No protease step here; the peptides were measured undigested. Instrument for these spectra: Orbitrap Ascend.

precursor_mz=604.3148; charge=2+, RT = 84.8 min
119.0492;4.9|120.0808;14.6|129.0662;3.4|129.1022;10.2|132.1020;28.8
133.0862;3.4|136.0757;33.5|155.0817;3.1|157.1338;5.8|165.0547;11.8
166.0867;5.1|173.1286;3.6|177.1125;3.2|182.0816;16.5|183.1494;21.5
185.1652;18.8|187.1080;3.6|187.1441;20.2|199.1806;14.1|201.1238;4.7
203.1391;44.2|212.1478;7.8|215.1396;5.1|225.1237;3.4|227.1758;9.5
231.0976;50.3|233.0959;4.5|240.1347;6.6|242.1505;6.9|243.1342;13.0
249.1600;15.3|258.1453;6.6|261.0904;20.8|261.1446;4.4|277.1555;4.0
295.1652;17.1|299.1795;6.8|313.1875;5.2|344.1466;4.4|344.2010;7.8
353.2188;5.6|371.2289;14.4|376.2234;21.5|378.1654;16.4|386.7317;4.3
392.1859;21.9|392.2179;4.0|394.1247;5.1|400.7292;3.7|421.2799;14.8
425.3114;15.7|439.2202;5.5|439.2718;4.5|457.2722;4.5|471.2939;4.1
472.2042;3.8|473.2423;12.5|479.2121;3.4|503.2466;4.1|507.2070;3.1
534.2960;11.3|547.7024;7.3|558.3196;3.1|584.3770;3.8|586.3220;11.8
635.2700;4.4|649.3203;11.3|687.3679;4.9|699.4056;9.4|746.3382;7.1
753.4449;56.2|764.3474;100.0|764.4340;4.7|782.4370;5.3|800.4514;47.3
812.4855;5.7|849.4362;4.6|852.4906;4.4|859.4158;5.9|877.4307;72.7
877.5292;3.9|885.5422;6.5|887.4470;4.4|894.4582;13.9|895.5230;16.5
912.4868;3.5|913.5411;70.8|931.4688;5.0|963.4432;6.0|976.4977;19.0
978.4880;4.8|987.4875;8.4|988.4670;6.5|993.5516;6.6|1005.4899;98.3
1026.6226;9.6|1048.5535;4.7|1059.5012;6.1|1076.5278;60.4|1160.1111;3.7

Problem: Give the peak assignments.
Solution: 132.1020 is y1, 203.1391 is y2, 258.1453 is b2, 371.2289 is b3, 534.2960 is b4, 649.3203 is b5, 764.3474 is b6, 877.4307 is b7, 439.2202 is b7^2+, 1005.4899 is b8, 503.2466 is b8^2+, 1076.5278 is b9, 313.1875 is y3-H2O, 240.1347 is b2-H2O, 353.2188 is b3-H2O, 746.3382 is b6-H2O, 859.4158 is b7-H2O, 987.4875 is b8-H2O, 988.4670 is b8-NH3, 1059.5012 is b9-NH3, 849.4362 is a7, 344.1466 is int(DDL), 394.1247 is int(YDD), 472.2042 is int(DDLQ), 507.2070 is int(IYDD), 136.0757 is immonium Y

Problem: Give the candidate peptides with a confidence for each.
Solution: KEIYDDLQAL (99%)